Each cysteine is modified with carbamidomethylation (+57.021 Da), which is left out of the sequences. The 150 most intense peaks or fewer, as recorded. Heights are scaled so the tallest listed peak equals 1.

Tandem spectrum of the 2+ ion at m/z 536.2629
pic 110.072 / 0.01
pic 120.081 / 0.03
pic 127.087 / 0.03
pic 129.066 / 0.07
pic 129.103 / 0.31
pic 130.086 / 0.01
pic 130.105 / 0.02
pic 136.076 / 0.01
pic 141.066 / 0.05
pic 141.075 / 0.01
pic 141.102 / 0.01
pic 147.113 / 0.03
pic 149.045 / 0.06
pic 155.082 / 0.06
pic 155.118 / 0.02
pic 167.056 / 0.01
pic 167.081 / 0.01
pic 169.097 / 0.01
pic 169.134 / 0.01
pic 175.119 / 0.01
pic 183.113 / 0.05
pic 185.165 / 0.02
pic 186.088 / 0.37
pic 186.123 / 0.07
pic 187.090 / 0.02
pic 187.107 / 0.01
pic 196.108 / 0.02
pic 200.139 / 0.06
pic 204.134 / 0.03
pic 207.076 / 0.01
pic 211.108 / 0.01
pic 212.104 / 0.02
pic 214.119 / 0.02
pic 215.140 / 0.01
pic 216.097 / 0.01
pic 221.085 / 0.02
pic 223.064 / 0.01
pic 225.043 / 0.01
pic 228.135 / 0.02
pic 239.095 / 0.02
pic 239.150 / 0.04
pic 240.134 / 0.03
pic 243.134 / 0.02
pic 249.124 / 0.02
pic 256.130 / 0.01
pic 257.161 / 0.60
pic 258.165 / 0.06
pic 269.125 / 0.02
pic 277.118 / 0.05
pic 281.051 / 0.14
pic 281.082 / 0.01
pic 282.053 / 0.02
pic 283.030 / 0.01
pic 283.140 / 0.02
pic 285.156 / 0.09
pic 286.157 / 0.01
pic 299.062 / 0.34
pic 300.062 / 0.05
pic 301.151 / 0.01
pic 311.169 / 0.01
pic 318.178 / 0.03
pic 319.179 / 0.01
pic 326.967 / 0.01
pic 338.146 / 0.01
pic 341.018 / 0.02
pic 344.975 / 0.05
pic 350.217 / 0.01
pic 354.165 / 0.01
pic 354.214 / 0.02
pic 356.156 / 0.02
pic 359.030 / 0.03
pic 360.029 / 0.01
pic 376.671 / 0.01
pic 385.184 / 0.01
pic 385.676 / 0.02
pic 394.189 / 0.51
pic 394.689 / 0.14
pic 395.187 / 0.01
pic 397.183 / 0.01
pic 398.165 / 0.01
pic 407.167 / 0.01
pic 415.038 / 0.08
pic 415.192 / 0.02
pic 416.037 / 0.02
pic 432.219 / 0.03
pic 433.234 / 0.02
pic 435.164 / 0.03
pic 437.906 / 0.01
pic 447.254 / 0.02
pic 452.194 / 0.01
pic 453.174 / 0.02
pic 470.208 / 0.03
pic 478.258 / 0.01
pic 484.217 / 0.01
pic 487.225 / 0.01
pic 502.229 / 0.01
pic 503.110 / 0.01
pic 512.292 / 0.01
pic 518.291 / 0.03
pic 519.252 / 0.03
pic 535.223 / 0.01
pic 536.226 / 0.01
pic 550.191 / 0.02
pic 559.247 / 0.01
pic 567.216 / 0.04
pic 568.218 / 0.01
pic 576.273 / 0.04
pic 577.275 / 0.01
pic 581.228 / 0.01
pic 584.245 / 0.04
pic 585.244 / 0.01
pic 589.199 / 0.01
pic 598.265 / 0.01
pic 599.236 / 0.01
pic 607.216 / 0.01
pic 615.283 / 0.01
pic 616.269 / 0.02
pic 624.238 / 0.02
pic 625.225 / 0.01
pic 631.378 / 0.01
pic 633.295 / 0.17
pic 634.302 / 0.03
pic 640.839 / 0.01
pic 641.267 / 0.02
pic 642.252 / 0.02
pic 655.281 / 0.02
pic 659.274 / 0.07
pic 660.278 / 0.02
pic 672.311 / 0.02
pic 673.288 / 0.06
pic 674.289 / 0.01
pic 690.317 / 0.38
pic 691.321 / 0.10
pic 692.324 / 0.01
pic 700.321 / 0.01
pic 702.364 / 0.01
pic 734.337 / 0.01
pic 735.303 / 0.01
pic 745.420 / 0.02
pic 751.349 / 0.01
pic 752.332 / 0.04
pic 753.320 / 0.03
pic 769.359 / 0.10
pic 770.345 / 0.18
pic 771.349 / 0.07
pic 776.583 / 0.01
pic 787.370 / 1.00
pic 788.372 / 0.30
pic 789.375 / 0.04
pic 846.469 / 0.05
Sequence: AGGVPGGGSNNGK
ID confidence: 0.99
Modifications: none
Molecular formula: C42H70N16O17
From protein: PDZ and LIM domain protein 7 (PDLIM7, Q9NR12)
Location: 266-278
Measured neutral mass: 1070.511 Da
Residues whose order the peaks leave open: A1-G2
Peaks accounted for: 147.11 [y1]; 204.13 [y2]; 318.18 [y3]; 432.22 [y4]; 519.25 [y5]; 576.27 [y6]; 633.30 [y7]; 690.32 [y8]; 787.37 [y9]; 394.19 [y9++]; 129.07 [b2]; 186.09 [b3]; 285.16 [b4]; 129.10 [y1-H2O]; 130.09 [y1-NH3]; 186.12 [y2-H2O]; 187.11 [y2-NH3]; 301.15 [y3-NH3]; 415.19 [y4-NH3]; 502.23 [y5-NH3]; 559.25 [y6-NH3]; 615.28 [y7-H2O]; 616.27 [y7-NH3]; 672.31 [y8-H2O]; 673.29 [y8-NH3]; 769.36 [y9-H2O]; 770.35 [y9-NH3]; 385.18 [y9-H2O++]; 385.68 [y9-NH3++]; 257.16 [a4]; 127.09 [int. PG-CO]; 155.08 [int. PG]; 212.10 [int. PGG]; 214.12 [int. GGV]; 269.13 [int. PGGG]; 311.17 [int. GGVP]; 356.16 [int. PGGGS]; 130.11 [y1-H2O iso1]; 187.09 [b3 iso1]; 258.17 [a4 iso1]; 286.16 [b4 iso1]; 319.18 [y3 iso1]; 394.69 [y9++ iso1]; 577.28 [y6 iso1]; 634.30 [y7 iso1]; 674.29 [y8-NH3 iso1]; 691.32 [y8 iso1]; 692.32 [y8 iso2]; 771.35 [y9-NH3 iso1]; 788.37 [y9 iso1]; 789.38 [y9 iso2]

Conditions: Species of origin: Homo sapiens. The experiment used HCD for fragmentation.